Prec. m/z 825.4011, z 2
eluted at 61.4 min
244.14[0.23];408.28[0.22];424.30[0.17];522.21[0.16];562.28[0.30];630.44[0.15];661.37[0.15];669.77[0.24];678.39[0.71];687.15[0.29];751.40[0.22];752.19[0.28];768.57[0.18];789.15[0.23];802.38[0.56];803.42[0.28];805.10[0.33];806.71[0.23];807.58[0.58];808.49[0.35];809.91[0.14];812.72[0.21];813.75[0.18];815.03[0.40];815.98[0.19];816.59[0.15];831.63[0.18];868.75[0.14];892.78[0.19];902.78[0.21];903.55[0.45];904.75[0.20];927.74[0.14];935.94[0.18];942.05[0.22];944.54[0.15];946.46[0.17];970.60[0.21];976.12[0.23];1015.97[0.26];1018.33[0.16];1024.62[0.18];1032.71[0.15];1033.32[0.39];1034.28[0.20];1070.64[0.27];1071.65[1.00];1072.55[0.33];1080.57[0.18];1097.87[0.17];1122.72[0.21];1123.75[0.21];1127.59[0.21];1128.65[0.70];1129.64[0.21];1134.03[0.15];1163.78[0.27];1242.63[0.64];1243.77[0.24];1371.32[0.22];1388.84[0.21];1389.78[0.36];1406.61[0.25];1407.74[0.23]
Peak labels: 1071.65 -> y10 | 678.39 -> y13++ | 1128.65 -> y11 | 1242.63 -> y12 | 802.38 -> y7 | 903.55 -> y8 | 1072.55 -> y10 13C | 562.28 -> b5-NH3 | 687.15 -> y6 | 752.19 -> y14++ | 803.42 -> y7 13C | 1406.61 -> b13 | 1243.77 -> y12 13C | 1407.74 -> b13 13C | 244.14 -> y2 | 408.28 -> b3 | 1129.64 -> y11 13C | 946.46 -> b9-NH3 | 522.21 -> b4 | 630.44 -> y5 | 816.59 -> prec-H2O++
Call: FFLNGPATN[+0.9840]GAWEPK (0.98)
PTMs: deamidation on N9 | Error: -0.6 ppm | Order not shown by the fragments: P6-A7, A11-E13, P14-K15

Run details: Experimental condition: run type: fraction series; organism: Methanosaeta and Candidatus Velamenicoccus archaeovorus (enrichment culture); material: cells; medium: methanogenic medium with limonene as carbon source; fraction: gel slice 01. The enzyme used for digestion was trypsin. Precursors were fragmented using CID; instrument: LTQ Orbitrap Velos. Fragment m/z values are accurate only to about 0.5.